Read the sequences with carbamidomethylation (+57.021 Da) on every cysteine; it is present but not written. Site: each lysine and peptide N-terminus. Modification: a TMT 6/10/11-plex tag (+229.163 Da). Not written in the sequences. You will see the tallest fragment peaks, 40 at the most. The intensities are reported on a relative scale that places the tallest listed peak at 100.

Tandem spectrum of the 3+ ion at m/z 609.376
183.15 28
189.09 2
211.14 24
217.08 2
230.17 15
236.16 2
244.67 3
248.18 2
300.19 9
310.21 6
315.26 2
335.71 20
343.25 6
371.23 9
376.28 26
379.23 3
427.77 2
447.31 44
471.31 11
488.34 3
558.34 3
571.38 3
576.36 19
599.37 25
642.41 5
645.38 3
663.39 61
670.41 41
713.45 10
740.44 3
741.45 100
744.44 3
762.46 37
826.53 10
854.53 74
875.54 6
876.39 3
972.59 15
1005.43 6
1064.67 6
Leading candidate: LQQAALPIVSEAK, 99%
Calculated monoisotopic mass: 1825.1079 Da | Matched intensity: 91% | Cleavages seen: 12 of 12 | Source protein: Chymotrypsinogen B (Ctrb1, Q9CR35) | Protein's organism: Mus musculus
Annotated peaks:
183.15 28 LP-CO internal
189.09 2 SE-CO internal
211.14 24 LP internal
217.08 2 SE internal
230.17 15 tag ion
236.16 2 ?
244.67 3 ?
248.18 2 ?
300.19 9 IVS internal
310.21 6 PIV internal
315.26 2 a1
335.71 20 ?
343.25 6 b1
371.23 9 ?
376.28 26 y1
379.23 3 ?
427.77 2 ?
447.31 44 y2
471.31 11 b2
488.34 3 ?
558.34 3 y3-H2O
571.38 3 a3
576.36 19 y3
599.37 25 b3
642.41 5 a4
645.38 3 y4-H2O
663.39 61 y4
670.41 41 b4
713.45 10 a5
740.44 3 ?
741.45 100 b5
744.44 3 y5-H2O
762.46 37 y5
826.53 10 a6
854.53 74 b6
875.54 6 y6
876.39 3 ?
972.59 15 y7
1005.43 6 ?
1064.67 6 b8

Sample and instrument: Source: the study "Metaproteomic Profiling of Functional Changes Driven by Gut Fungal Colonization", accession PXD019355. The sample was prepared from Mus musculus. Sample details: material: jejunal tissue. The peptides come from proteins digested with trypsin. Instrument used: Orbitrap Fusion Lumos. Fragmentation used: HCD.